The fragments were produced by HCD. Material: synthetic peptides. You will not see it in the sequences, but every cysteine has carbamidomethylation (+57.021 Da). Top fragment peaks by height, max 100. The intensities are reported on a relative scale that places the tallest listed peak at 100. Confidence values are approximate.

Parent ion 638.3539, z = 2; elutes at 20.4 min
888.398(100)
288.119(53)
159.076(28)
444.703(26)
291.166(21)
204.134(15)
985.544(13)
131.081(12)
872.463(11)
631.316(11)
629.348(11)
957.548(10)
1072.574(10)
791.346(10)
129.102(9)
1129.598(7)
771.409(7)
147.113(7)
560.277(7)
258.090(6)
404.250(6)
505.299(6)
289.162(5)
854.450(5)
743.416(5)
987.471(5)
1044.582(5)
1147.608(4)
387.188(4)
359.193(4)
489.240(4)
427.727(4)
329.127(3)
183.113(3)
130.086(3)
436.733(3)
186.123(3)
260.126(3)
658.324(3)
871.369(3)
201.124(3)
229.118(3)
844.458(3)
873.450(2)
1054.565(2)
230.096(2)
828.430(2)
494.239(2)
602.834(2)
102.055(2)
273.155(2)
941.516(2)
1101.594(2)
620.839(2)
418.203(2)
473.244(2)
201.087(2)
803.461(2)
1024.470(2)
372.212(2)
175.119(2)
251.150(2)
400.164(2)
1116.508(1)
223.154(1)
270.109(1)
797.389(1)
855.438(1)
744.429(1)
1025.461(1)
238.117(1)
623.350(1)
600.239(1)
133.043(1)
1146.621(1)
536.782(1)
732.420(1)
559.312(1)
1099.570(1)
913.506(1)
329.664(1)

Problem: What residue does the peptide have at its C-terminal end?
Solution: K = lysine.

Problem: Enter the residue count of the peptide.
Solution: Number of residues: 13.

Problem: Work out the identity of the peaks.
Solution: 129.102 (y1-18), 130.086 (y1-17), 131.081 (a2), 147.113 (y1), 159.076 (b2), 186.123 (y2-18), 204.134 (y2), 273.155 (y3-18), 291.166 (y3), 329.664 (b7^2), 359.193 (int(TLSG)), 404.250 (y4), 427.727 (b9-18^2), 436.733 (b9^2), 473.244 (b5), 505.299 (y5), 536.782 (b11^2), 559.312 (y11^2), 602.834 (y12^2), 629.348 (precursor-18^2), 658.324 (b7), 732.420 (y7), 743.416 (a8), 771.409 (b8), 803.461 (y8), 844.458 (a9), 854.450 (b9-18), 855.438 (b9-17), 872.463 (b9), 957.548 (a10), 985.544 (b10), 1044.582 (a11), 1054.565 (b11-18), 1072.574 (b11), 1101.594 (a12), 1129.598 (b12)

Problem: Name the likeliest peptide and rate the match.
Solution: ASSARANITLSGK (99%)

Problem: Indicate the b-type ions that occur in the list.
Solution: b2, b5, b7, b8, b9, b10, b11 and b12.

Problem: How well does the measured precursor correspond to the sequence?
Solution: Compared with the calculated m/z (638.3544), the error amounts to -0.8 ppm.